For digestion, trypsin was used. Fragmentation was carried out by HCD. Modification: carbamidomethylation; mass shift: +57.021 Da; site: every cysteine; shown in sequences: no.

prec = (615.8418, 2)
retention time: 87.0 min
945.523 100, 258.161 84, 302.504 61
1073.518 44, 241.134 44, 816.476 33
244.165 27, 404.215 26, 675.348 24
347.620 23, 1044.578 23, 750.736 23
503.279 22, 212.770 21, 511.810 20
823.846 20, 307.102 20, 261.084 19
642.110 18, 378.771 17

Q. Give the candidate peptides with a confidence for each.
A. {"WVETLVVADAK": "secure"}

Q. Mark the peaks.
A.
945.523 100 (y9), 258.161 84 (a2), 302.504 61 (n/a)
1073.518 44 (n/a), 241.134 44 (n/a), 816.476 33 (y8)
244.165 27 (n/a), 404.215 26 (y4), 675.348 24 (n/a)
347.620 23 (n/a), 1044.578 23 (y10), 750.736 23 (n/a)
503.279 22 (y5), 212.770 21 (n/a), 511.810 20 (n/a)
823.846 20 (n/a), 307.102 20 (n/a), 261.084 19 (n/a)
642.110 18 (n/a), 378.771 17 (n/a)

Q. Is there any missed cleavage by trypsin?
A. None were missed.

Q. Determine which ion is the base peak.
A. m/z 945.523, ion y9, the last 9 residues (ETLVVADAK), charge 1+.

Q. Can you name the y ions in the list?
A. y4, y5, y8, y9 and y10.